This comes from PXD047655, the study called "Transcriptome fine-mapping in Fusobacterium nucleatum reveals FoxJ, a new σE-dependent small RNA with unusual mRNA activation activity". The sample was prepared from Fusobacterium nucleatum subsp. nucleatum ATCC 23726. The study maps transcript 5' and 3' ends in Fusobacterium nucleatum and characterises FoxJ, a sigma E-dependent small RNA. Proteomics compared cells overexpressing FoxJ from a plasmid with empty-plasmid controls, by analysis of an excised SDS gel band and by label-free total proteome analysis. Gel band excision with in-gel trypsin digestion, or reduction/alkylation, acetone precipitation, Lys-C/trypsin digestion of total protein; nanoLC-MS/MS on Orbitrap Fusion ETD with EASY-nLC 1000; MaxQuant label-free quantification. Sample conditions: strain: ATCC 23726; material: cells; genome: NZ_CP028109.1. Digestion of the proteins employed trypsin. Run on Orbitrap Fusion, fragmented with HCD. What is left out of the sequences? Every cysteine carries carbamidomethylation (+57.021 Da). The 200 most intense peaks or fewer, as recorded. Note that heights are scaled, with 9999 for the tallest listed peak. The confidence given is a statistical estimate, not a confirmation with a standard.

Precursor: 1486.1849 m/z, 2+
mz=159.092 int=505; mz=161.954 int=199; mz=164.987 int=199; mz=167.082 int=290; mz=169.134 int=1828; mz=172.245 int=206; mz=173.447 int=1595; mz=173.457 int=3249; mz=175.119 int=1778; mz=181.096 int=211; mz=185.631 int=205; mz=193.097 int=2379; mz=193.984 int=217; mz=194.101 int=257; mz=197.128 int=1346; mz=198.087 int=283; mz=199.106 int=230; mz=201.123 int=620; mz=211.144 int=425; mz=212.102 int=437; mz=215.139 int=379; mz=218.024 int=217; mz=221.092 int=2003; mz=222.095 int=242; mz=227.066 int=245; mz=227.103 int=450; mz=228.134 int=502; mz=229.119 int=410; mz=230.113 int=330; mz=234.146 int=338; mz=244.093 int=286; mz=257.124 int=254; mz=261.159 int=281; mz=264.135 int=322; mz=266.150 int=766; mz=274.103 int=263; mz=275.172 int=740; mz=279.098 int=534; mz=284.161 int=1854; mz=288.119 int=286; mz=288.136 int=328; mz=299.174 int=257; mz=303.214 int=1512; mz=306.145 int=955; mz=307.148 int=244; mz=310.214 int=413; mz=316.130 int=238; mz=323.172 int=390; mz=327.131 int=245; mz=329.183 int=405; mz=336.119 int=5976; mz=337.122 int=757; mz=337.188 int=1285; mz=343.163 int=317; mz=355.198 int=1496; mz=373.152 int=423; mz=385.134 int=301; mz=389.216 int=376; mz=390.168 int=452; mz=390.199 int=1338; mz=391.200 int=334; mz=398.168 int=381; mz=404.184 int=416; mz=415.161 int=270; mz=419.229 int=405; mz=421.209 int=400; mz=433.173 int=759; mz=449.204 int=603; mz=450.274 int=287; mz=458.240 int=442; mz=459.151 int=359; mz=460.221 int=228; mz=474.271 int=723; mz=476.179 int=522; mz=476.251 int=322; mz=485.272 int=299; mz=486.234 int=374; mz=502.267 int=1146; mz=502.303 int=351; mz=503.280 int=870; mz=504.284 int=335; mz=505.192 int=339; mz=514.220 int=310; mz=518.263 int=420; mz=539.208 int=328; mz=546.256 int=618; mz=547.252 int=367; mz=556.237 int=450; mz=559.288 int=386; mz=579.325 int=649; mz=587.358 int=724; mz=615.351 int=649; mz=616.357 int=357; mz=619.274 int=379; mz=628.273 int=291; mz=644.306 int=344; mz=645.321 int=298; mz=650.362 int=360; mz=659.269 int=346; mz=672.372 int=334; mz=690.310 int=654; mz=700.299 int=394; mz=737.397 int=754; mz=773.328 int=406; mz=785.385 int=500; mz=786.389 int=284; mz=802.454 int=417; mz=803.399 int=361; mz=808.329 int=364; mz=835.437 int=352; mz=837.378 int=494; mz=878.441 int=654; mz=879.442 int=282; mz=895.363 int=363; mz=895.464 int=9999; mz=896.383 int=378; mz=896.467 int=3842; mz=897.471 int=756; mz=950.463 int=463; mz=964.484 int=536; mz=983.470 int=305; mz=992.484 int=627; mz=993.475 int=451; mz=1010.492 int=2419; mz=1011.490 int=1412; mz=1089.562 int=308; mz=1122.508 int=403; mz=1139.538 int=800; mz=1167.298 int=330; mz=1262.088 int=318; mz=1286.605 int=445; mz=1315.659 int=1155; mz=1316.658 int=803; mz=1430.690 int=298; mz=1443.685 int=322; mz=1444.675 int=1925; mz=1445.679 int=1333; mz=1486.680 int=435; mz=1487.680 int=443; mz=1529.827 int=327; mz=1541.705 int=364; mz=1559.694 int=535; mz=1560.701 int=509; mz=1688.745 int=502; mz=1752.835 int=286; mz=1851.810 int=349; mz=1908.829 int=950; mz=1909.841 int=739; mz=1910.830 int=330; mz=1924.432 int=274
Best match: GYDLPVSAFLGYEDGTFEN[Deamidated]GTSAFEKR (99%)
Modified residues: deamidation on N19 | Precursor error: -0.2 ppm | Neutral mass: 2970.355 Da
Ions assigned: y8 = 895.464; b3 = 336.119; y8 isotope = 896.467; y9 = 1010.492; a2 = 193.097; b2 = 221.092; y13 = 1444.675; PVS internal = 284.161; PV-CO internal = 169.134; y1 = 175.119; y2 = 303.214; PVSA internal = 355.198; y9 isotope = 1011.490; PV internal = 197.128; y13 isotope = 1445.679; PVSAF internal = 502.267; SAF internal = 306.145; y17 = 1908.829; y10 = 1139.538; PVS-H2O internal = 266.150; b3 isotope = 337.122; y8 2nd isotope = 897.471; y6 = 737.397; y17 isotope = 1909.841; y8-NH3 = 878.441; PVSAFL internal = 615.351; y4 = 579.325; y9-H2O = 992.484; DL-CO internal = 201.123; b5 = 546.256; b4 = 449.204; y14 = 1559.694; YD internal = 279.098; y14 isotope = 1560.701; y15 = 1688.745; b8-H2O = 785.385; b9 = 950.463; y11 = 1286.605; LP internal = 211.144; a5 = 518.263; LPV internal = 310.214; DL internal = 229.119; SAFL internal = 419.229; y10-NH3 = 1122.508; a4 = 421.209; AFLG internal = 389.216; b8 = 803.399; y5 = 650.362; PVSAFL internal isotope = 616.357; y16 = 1851.810; y17 2nd isotope = 1910.830; SAF-H2O internal = 288.136; AFEK internal = 476.251; y23²⁺ = 1262.088; b6 = 645.321; b8-H2O isotope = 786.389; y8-NH3 isotope = 879.442; FL internal = 261.159; DGT internal = 274.103; a2 isotope = 194.101; SAF internal isotope = 307.148; b2 isotope = 222.095